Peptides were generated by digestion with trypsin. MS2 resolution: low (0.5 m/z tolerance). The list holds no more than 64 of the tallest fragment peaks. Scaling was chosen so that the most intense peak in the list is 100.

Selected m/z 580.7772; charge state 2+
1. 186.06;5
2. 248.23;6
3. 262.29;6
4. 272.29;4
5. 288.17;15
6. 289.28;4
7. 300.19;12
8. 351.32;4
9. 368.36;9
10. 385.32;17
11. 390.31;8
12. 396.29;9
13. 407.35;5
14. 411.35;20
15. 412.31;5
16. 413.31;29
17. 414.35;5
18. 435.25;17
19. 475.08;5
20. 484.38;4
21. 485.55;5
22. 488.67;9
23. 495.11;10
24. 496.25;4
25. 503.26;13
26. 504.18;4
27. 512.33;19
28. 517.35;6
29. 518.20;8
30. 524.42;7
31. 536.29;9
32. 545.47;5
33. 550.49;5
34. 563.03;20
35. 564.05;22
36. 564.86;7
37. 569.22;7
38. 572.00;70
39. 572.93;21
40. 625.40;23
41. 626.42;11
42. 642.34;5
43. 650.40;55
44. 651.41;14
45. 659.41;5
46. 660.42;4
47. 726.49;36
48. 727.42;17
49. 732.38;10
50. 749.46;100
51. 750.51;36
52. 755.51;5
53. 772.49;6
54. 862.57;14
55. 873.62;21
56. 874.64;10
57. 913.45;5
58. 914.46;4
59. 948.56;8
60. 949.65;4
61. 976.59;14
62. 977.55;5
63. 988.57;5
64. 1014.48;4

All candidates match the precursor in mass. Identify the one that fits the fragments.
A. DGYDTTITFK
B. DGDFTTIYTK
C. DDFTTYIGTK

Select B (DGDFTTIYTK).

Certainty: 0.99
Peak labels: 248.23 = y(2); 288.17 = b(3); 407.35 = a(4); 411.35 = y(3); 412.31 = y(3) isotope; 435.25 = b(4); 495.11 = y(8)²⁺; 518.20 = b(5)-H2O; 524.42 = y(4); 536.29 = b(5); 572.00 = precursor-H2O²⁺; 625.40 = y(5); 626.42 = y(5) isotope; 726.49 = y(6); 727.42 = y(6) isotope; 732.38 = b(7)-H2O; 873.62 = y(7); 874.64 = y(7) isotope; 913.45 = b(8); 988.57 = y(8); 1014.48 = b(9)